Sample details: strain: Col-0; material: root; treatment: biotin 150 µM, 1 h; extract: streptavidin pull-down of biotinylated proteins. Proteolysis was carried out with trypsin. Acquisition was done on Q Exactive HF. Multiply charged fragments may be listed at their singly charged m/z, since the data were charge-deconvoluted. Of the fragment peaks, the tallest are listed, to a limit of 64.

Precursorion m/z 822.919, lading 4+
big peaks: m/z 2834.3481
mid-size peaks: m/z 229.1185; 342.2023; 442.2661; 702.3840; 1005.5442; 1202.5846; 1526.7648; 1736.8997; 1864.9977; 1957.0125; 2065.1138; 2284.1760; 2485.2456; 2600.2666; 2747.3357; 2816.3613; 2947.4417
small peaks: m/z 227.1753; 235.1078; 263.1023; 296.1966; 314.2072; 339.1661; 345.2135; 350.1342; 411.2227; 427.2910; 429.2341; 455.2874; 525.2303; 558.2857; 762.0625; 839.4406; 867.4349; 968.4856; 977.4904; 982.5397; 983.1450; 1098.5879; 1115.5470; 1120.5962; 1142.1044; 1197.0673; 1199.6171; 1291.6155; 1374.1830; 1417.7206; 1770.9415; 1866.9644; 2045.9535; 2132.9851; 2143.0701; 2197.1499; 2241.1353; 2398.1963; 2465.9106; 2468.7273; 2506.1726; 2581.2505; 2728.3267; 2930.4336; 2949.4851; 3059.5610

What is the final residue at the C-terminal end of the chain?
Lysine, K.

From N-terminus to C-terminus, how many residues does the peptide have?
Peptide length = 29 residues.

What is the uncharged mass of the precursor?
It comes to 3287.647 Da, via (m/z − 1.00728) × 4.

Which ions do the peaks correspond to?
227.1753 is internal-IL; 229.1185 is b2; 235.1078 is internal-SF; 263.1023 is internal-FD; 314.2072 is a3; 342.2023 is b3; 345.2135 is y3; 350.1342 is internal-SFD; 411.2227 is y7-18^2; 427.2910 is a4; 429.2341 is internal-DILS; 442.2661 is y4; 455.2874 is b4; 558.2857 is y9^2; 702.3840 is y6; 839.4406 is y7; 867.4349 is y23^3; 968.4856 is y8; 982.5397 is y17^2; 983.1450 is y26^3; 1098.5879 is y19^2; 1115.5470 is y9; 1142.1044 is y20^2; 1199.6171 is y21^2; 1202.5846 is y10; 1374.1830 is y24^2; 1526.7648 is y13; 1736.8997 is y15; 1864.9977 is y16; 2065.1138 is y18; 2398.1963 is y21; 2485.2456 is y22; 2600.2666 is y23; 2747.3357 is y24; 2816.3613 is y25-18; 2834.3481 is y25; 2930.4336 is y26-17; 2947.4417 is y26

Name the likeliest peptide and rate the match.
IDILSFDSDSMTVKPLPNLSFEHPYPPTK, 99%